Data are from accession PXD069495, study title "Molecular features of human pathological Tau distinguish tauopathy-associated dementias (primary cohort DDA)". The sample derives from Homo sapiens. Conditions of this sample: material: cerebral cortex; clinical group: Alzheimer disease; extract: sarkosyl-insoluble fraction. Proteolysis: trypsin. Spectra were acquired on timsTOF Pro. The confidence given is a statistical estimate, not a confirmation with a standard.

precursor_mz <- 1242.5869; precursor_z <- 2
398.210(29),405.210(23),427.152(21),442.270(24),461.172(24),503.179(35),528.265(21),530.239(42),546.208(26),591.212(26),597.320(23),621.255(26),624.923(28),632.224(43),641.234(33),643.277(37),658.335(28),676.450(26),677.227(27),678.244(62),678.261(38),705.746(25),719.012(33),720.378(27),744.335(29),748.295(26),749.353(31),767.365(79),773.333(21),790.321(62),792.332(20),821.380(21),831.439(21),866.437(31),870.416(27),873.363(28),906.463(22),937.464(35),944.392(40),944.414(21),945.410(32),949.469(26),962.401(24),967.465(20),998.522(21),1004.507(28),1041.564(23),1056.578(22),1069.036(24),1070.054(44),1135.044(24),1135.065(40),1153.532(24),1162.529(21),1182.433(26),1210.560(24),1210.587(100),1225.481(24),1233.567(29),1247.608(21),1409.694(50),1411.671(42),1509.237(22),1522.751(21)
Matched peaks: 461.172 -> internal MEEA | 749.353 -> y6-H2O | 767.365 -> y6 | 790.321 -> b7 | 866.437 -> y7 | 873.363 -> b8-H2O | 937.464 -> y8 | 944.414 -> b9-H2O | 962.401 -> b9 | 1004.507 -> y18++ | 1069.036 -> y19++ | 1210.587 -> prec-CH4SO++ | 1233.567 -> prec-H2O++ | 1409.694 -> y12 | 1522.751 -> y13
Candidate sequences:
  SEMEEALTAITEELAVSM[+15.9949]KEEK	probable, 90%
Modifications: oxidation on M18
Calculated monoisotopic mass: 2483.1659 Da
Matched intensity: 30%
Bonds covered: 8 of 21
From protein: Neurofilament medium polypeptide (NEFM, P07197)
Neutral mass: 2483.159 Da